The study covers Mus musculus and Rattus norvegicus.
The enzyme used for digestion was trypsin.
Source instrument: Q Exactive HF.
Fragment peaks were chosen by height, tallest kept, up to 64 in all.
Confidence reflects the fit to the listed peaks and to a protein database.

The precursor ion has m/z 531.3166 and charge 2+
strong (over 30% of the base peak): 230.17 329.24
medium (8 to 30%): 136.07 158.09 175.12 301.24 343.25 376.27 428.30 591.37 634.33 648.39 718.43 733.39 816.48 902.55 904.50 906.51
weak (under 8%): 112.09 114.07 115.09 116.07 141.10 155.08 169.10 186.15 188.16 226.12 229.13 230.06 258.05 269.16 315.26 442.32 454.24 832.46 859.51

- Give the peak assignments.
  175.12: y1 +R | 634.33: y6 | 733.39: y7 +V | 329.24: b1 +[TMT6plex]-V | 428.30: b2 +V | 591.37: b3 +Y | 648.39: b4 +G | 816.48: b6 +PA | 158.09: y1-NH3 | 229.13: y2-NH3 | 454.24: y5-NH3 | 301.24: a1 | 141.10: int. PA-CO | 155.08: int. GP | 169.10: int. PA | 226.12: int. GPA | 112.09: imm(R-NH3) | 136.07: imm(Y) | 230.17: intact tag

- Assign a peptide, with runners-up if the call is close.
  [TMT6plex]-VVYGPAAR
Estimated confidence: 0.99
Not ruled out: none found

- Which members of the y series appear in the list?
  y1, y6 and y7.

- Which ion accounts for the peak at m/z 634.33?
  For m/z 634.33, the assignment is y6: the last 6 residues (YGPAAR), charge 1+.

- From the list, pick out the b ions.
  b1, b2, b3, b4 and b6.